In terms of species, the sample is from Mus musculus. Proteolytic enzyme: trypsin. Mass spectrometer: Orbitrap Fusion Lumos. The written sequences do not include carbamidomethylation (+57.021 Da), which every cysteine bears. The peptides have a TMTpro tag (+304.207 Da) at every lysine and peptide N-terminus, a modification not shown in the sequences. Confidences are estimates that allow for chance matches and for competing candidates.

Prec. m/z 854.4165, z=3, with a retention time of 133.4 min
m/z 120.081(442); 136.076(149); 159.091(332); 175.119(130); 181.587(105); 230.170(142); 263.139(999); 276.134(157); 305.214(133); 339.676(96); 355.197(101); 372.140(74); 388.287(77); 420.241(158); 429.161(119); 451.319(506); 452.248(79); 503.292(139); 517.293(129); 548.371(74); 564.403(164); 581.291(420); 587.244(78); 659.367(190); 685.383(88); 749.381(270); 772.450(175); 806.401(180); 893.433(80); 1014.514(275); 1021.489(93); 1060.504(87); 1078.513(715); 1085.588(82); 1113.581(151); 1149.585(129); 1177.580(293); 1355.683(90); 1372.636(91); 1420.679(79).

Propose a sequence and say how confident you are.
M[+15.9949]EPAGSQGVWGLDDFQFLPF (99%)

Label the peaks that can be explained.
  120.081 imm(F)
  159.091 imm(W)
  263.139 y2
  276.134 FQ internal
  305.214 cleaved tag
  452.248 b1
  517.293 b2-CH4SO
  581.291 b2
  685.383 b4-CH4SO
  749.381 b4
  806.401 b5
  893.433 b6
  1014.514 b8-CH4SO
  1021.489 b7
  1060.504 b8-H2O
  1078.513 b8
  1113.581 b9-CH4SO
  1149.585 a9
  1177.580 b9
  1420.679 b11

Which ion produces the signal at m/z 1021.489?
The ion at m/z 1021.489 is b7, corresponding to the first 7 residues (MEPAGSQ), charge 1+.

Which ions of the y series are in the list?
y2.

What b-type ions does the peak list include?
b1, b2, b4, b5, b6, b7, b8, b9 and b11.

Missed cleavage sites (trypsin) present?
Zero.